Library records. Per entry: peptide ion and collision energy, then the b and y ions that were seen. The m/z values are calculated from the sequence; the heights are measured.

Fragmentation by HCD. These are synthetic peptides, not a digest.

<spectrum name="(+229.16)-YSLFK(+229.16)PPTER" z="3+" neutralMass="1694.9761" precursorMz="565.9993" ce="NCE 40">
<mz>175.1190 251.6346 300.1610 304.1616 393.2336 405.2092 478.7899 480.2656 502.2620 549.3416 552.3242 593.3496 597.8680 599.3148 608.8662 646.3943 652.3822 696.9182 740.4180 761.4395 956.5726 1097.6759 1103.6411 1216.7251 1303.7572</mz>
<abundance>1.00 0.01 0.03 0.06 0.24 0.02 0.07 0.32 0.15 0.96 0.10 0.36 0.04 0.79 0.08 0.01 0.25 0.07 0.27 0.19 0.08 0.02 0.10 0.03 0.05</abundance>
<ion>"y1" "y4++" "y5++" "y2" "b1" "y3" "y6++" "b2" "y4" "b5++" "y7++" "b3" "b6++" "y5" "y8++" "b7++" "y9++" "b8++" "b4" "b9++" "y6" "b5" "y7" "y8" "y9"</ion>
</spectrum>

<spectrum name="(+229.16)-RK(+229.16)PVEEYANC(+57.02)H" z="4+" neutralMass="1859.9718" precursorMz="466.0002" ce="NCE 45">
<mz>156.0768 193.6393 280.8655 313.8883 316.1074 356.9025 372.2682 386.2713 399.9167 420.7946 430.1503 454.2711 470.3288 477.9502 501.1874 515.9645 534.8502 599.3714 680.9031 716.4216 773.4431</mz>
<abundance>1.00 0.04 0.05 0.03 0.11 0.25 0.05 0.13 0.45 0.02 0.07 0.12 0.06 0.02 0.06 0.04 0.35 0.62 0.15 0.05 0.02</abundance>
<ion>"y1" "b1++" "b3+++" "b4+++" "y2" "b5+++" "b2++" "b1" "b6+++" "b3++" "y3" "b7+++" "b4++" "b8+++" "y4" "b9+++" "b5++" "b6++" "b7++" "b8++" "b9++"</ion>
</spectrum>

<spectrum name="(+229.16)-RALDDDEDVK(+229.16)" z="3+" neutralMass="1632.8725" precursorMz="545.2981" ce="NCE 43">
<mz>193.6393 229.1579 285.6999 343.2133 376.2757 386.2713 400.7268 457.3084 458.2403 475.3441 522.7616 570.3925 580.2751 590.3711 629.8093 685.4194 719.4137 800.4464 834.4406 915.4733 949.4676 1159.5428</mz>
<abundance>0.13 0.10 0.06 0.83 1.00 0.08 0.78 0.03 0.87 0.69 0.14 0.03 0.61 0.31 0.03 0.14 0.16 0.10 0.11 0.10 0.06 0.14</abundance>
<ion>"b1++" "b2++" "b3++" "b4++" "y1" "b1" "b5++" "b2" "b6++" "y2" "b7++" "b3" "b8++" "y3" "b9++" "b4" "y4" "b5" "y5" "b6" "y6" "b8"</ion>
</spectrum>

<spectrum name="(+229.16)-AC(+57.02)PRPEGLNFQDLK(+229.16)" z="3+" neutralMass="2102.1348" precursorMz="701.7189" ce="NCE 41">
<mz>301.2073 357.6996 376.2757 406.2260 461.2380 470.7473 489.3598 499.2580 555.8000 558.2907 604.3867 612.8215 686.3557 695.3824 714.3918 732.4453 750.3849 807.8984 821.9594 864.4405 879.5137 901.9747 940.4872 993.5566 997.5087 1106.6407 1110.5928 1163.6622 1224.6356 1371.7041 1389.7576 1499.7627 1614.7896 1727.8737</mz>
<abundance>0.33 0.14 0.77 0.02 0.66 0.23 1.00 0.08 0.04 0.06 0.38 0.32 0.12 0.06 0.09 0.17 0.11 0.57 0.07 0.03 0.13 0.03 0.07 0.07 0.05 0.02 0.04 0.06 0.10 0.03 0.08 0.02 0.10 0.01</abundance>
<ion>"b1" "b4++" "y1" "b5++" "b2" "b6++" "y2" "b7++" "b8++" "b3" "y3" "b9++" "b10++" "y10++" "b4" "y4" "b11++" "b12++" "y12++" "b13++" "y5" "y13++" "b6" "y6" "b7" "y7" "b8" "y8" "b9" "b10" "y10" "b11" "b12" "b13"</ion>
</spectrum>

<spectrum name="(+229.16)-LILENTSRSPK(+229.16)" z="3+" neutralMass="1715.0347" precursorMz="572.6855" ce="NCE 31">
<mz>237.1679 280.6839 343.2543 358.7345 376.2757 402.2505 452.7743 456.3383 473.3285 509.7958 560.3605 569.4224 574.3171 578.8480 622.3640 630.8591 670.8904 687.4011 698.4650 812.5079 913.5556 1000.5876 1018.5843 1147.6268</mz>
<abundance>0.16 0.09 0.37 0.03 0.23 0.11 0.06 0.27 0.67 1.00 0.50 0.22 0.08 0.45 0.21 0.31 0.02 0.64 0.55 0.18 0.09 0.06 0.02 0.02</abundance>
<ion>"y2++" "y3++" "b1" "y4++" "y1" "y5++" "y6++" "b2" "y2" "y7++" "y3" "b3" "y8++" "b8++" "b9++" "y9++" "b10++" "y10++" "b4" "b5" "b6" "b7" "y7" "y8"</ion>
</spectrum>

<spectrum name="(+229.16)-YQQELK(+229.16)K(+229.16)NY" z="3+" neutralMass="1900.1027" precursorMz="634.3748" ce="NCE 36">
<mz>393.2336 505.8236 521.2921 562.3656 624.8713 626.8869 649.3507 653.3820 690.9162 754.9455 778.3933 891.4774 1010.6399 1123.7240</mz>
<abundance>0.88 0.22 0.69 0.60 0.41 0.34 0.45 0.69 0.51 1.00 0.96 0.41 0.23 0.18</abundance>
<ion>"b1" "y4++" "b2" "y5++" "b6++" "y6++" "b3" "y3" "y7++" "y8++" "b4" "b5" "y4" "y5"</ion>
</spectrum>

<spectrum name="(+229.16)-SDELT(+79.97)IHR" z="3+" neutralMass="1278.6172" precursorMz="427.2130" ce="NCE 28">
<mz>156.5926 175.1190 213.1346 312.1779 317.2022 425.2619 432.2292 561.2718 674.3558</mz>
<abundance>0.07 0.41 0.08 0.62 0.03 0.31 0.62 1.00 0.18</abundance>
<ion>"y2++" "y1" "y3++" "y2" "b1" "y3" "b2" "b3" "b4"</ion>
</spectrum>

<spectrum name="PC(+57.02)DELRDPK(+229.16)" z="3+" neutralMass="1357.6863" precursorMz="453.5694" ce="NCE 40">
<mz>237.1679 258.0907 372.7319 373.1176 376.2757 429.2740 473.3285 493.7953 502.1602 551.3087 588.3555 631.3240 886.3723</mz>
<abundance>0.03 0.05 0.03 0.04 0.24 0.23 1.00 0.18 0.03 0.12 0.09 0.26 0.01</abundance>
<ion>"y2++" "b2" "y4++" "b3" "y1" "y5++" "y2" "y6++" "b4" "y7++" "y3" "y8++" "b7"</ion>
</spectrum>

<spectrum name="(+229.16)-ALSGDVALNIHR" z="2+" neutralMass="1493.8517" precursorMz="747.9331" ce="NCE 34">
<mz>175.1190 301.2073 312.1779 414.2914 425.2619 501.3234 652.3889 660.8773 673.3718 723.4260 772.4402 822.4944 843.4774 956.5614 994.5428 1070.6044 1081.5748 1183.6884 1194.6589 1320.7473</mz>
<abundance>1.00 0.95 0.17 0.42 0.12 0.20 0.07 0.15 0.93 0.16 0.21 0.85 0.38 0.22 0.25 0.33 0.41 0.22 0.40 0.17</abundance>
<ion>"y1" "b1" "y2" "b2" "y3" "b3" "y5" "b11++" "b5" "y6" "b6" "y7" "b7" "b8" "y9" "b9" "y10" "b10" "y11" "b11"</ion>
</spectrum>

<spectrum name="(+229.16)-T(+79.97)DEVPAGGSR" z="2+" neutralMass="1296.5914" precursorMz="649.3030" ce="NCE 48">
<mz>175.1190 262.1510 319.1725 376.1939 411.1842 447.2310 526.2112 544.2838 643.3522 655.2538 772.3948 887.4218</mz>
<abundance>0.81 0.12 0.06 0.18 0.07 0.18 0.08 1.00 0.51 0.15 0.53 0.16</abundance>
<ion>"y1" "y2" "y3" "y4" "b1" "y5" "b2" "y6" "y7" "b3" "y8" "y9"</ion>
</spectrum>

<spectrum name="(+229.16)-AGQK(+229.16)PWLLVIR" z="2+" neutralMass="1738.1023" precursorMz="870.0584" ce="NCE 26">
<mz>175.1190 301.2073 676.9264 719.9584 726.4606 783.0026 843.5453 896.5717 1438.9095 1564.9979</mz>
<abundance>1.00 0.25 0.50 0.50 0.50 0.50 0.50 0.75 0.50 0.50</abundance>
<ion>"y1" "b1" "b8++" "y10++" "b9++" "b10++" "b4" "y7" "y10" "b10"</ion>
</spectrum>